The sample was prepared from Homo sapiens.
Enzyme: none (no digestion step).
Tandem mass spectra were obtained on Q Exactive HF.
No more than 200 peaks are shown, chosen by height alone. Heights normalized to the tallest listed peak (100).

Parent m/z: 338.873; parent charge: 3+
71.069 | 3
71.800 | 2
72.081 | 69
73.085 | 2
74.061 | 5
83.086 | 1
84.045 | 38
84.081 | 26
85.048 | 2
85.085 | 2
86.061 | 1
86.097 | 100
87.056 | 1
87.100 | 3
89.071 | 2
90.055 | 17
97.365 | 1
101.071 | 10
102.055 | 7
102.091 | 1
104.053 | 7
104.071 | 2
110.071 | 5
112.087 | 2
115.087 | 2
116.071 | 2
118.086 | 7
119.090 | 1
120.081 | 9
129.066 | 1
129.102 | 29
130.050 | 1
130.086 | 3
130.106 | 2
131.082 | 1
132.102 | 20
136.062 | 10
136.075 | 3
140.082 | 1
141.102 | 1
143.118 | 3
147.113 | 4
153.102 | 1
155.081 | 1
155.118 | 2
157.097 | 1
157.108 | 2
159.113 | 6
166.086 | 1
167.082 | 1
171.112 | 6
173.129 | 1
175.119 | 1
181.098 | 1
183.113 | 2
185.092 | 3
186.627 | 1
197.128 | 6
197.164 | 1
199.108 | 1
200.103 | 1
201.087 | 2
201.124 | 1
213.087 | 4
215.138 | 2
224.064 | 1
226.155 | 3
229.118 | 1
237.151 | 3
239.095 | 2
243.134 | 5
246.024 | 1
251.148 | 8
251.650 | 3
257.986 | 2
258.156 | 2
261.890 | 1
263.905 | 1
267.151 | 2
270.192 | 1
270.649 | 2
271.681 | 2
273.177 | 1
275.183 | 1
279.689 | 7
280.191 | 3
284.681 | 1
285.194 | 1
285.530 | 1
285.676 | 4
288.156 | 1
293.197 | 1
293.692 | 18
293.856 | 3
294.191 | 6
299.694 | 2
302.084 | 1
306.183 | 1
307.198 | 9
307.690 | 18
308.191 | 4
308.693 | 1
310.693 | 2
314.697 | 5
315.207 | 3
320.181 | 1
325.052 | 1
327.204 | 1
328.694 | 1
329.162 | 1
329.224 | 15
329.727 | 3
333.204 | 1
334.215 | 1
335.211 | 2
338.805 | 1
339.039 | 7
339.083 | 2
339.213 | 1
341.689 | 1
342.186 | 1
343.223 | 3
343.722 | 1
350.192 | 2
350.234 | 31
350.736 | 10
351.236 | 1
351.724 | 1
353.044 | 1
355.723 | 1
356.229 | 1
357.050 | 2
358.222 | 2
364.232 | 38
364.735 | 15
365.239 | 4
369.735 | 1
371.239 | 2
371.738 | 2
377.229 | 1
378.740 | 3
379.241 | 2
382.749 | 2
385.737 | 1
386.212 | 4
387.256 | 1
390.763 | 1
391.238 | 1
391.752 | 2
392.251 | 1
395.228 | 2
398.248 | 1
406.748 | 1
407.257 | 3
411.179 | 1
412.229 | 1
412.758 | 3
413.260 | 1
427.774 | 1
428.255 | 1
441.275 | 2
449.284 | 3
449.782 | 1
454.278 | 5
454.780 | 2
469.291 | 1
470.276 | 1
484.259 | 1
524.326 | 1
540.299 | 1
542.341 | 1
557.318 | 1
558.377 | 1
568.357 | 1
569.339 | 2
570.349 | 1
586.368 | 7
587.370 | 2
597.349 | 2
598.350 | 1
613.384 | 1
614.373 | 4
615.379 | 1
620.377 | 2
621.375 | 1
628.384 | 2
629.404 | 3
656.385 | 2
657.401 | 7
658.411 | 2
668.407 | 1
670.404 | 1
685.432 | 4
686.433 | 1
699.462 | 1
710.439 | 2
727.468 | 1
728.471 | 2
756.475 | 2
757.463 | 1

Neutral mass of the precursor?
Neutral mass: 1013.597 Da; formula: (m/z − 1.00728) × 3.

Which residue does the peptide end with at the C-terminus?
Alanine, A.

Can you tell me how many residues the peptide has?
It contains 9 residues.

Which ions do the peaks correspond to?
90.06	y1
288.16	y3
157.11	b2^2+
251.15	b4^2+
614.37	b5
307.69	b5^2+
364.23	b6^2+
412.76	b7^2+
484.26	b4-17
597.35	b5-17
355.72	b6-17^2+
454.28	b8-18^2+
74.06	imm. T
86.10	imm. L/I
112.09	imm. R-17
87.10	imm. L/I iso1
251.65	b4^2+ iso1
308.19	b5^2+ iso1
308.69	b5^2+ iso2
364.74	b6^2+ iso1
365.24	b6^2+ iso2
413.26	b7^2+ iso1
454.78	b8-18^2+ iso1
598.35	b5-17 iso1
615.38	b5 iso1

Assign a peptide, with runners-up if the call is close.
- RRSTILPTA | 0.95

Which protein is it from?
Versican core protein (VCAN, P13611), residues 2056 to 2064.